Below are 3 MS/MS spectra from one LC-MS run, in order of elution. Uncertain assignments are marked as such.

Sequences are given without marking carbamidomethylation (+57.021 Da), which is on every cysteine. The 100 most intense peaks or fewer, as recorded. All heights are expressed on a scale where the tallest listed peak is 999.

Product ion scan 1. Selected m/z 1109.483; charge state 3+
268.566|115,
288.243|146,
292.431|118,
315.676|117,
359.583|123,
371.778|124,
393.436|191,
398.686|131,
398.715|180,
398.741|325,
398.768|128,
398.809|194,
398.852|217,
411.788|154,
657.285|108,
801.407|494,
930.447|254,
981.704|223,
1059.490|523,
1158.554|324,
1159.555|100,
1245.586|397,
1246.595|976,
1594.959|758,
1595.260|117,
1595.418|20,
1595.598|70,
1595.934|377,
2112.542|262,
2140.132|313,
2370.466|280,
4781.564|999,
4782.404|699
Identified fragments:
801.41: y7
930.45: y8
1059.49: y9
1158.55: y10
1245.59: y11
1159.56: y10 iso1
1246.60: y11 iso1
Call: VEDESM(+15.99)VEQQDGDMSVADVSVEEPEESIAR selected as M+1
Confidence in the match: 30%
Close rivals: VEDESMVEQQDGDM(+15.99)SVADVSVEEPEESIAR selected as M+1 [25%]
The peaks do not settle the modification site.

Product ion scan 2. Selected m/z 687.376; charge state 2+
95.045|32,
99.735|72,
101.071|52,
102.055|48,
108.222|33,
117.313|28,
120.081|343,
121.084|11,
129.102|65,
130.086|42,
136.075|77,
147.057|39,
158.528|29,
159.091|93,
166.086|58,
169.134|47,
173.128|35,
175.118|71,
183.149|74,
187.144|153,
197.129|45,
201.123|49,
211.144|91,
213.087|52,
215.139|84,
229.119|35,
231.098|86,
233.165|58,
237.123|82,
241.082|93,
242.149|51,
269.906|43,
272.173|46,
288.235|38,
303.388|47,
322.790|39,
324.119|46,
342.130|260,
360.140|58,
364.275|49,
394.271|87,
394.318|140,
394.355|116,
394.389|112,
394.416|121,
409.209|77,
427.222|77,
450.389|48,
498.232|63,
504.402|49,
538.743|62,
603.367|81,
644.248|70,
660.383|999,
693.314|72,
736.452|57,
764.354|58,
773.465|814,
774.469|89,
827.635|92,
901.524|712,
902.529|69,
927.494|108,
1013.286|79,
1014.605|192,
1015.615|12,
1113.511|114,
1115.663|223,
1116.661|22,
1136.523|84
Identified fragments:
166.09: y1
237.12: y2
603.37: y5
660.38: y6
773.47: y7
901.52: y8
1014.61: y9
1115.66: y10
360.14: b3
927.49: b8
241.08: b2-18
342.13: b3-18
102.06: a1
231.10: a2
183.15: int(PI-28)
187.14: int(TL-28)
197.13: int(TL-18)
211.14: int(PI)
215.14: int(TL)
242.15: int(LQ)
101.07: imm(Q)
120.08: imm(F)
121.08: imm(F) iso1
774.47: y7 iso1
902.53: y8 iso1
1015.62: y9 iso1
1116.66: y10 iso1
Call: EETLQIGRPIAF
Confidence in the match: 99%
Calculated monoisotopic mass: 1372.7351 Da

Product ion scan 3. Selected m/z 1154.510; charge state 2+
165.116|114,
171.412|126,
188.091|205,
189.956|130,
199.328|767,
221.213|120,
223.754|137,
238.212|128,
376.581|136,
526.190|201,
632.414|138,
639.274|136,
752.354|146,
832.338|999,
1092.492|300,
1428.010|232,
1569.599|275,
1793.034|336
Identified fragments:
832.34: y8
1092.49: y10
526.19: b5
639.27: b6
752.35: b7
Call: EN(-17.03)GNQLIDWYFIPAGSDDDR
Confidence in the match: 15%
Close rivals: ENGN(-17.03)QLIDWYFIPAGSDDDR [15%]; ENGNQ(-17.03)LIDWYFIPAGSDDDR [10%]
The peaks do not settle the modification site.

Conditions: Sample source (organism): Schistosoma mansoni. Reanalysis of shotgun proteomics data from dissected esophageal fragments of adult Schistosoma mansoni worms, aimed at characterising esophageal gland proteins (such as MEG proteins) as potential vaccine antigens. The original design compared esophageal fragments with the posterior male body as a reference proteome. Sample conditions: material: esophageal fragment of adult worm; time: adult, 45 days after mouse infection. Cleavage enzyme: trypsin. Analysis was carried out on Q Exactive HF.